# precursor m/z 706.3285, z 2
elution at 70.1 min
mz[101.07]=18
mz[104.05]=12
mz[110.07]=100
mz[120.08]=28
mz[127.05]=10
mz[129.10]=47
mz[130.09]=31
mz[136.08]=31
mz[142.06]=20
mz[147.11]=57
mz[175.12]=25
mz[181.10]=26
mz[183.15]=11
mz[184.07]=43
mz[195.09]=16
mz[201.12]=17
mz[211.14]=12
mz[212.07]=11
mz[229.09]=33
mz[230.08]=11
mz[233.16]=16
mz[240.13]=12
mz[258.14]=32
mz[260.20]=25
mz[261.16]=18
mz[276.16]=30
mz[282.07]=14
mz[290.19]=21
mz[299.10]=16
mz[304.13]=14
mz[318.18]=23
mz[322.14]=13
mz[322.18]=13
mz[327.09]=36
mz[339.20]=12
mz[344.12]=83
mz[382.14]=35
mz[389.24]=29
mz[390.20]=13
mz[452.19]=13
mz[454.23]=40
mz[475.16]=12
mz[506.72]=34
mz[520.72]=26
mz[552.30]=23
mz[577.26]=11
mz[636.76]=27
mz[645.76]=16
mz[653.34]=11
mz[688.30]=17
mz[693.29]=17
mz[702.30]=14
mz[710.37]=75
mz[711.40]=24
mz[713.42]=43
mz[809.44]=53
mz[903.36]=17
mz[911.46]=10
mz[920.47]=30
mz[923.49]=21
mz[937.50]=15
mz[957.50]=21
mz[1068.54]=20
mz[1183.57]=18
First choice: (cam)-GNDMQVGTYIEK
Chance of being right: 0.65
Assigned peaks: 147.11 (y1) | 276.16 (y2) | 389.24 (y3) | 552.30 (y4) | 653.34 (y5) | 710.37 (y6) | 809.44 (y7) | 937.50 (y8) | 1068.54 (y9) | 1183.57 (y10) | 229.09 (b2) | 344.12 (b3) | 475.16 (b4) | 129.10 (y1-H2O) | 130.09 (y1-NH3) | 258.14 (y2-H2O) | 920.47 (y8-NH3) | 212.07 (b2-NH3) | 327.09 (b3-NH3) | 304.13 (GTY-H2O internal) | 322.14 (GTY internal) | 101.07 (Q immonium) | 104.05 (M immonium) | 136.08 (Y immonium)

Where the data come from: In terms of species, the sample is from Mus musculus. Recorded for this sample: genotype: wild type. The digesting enzyme was trypsin. Spectra were recorded on Q Exactive Plus using HCD fragmentation.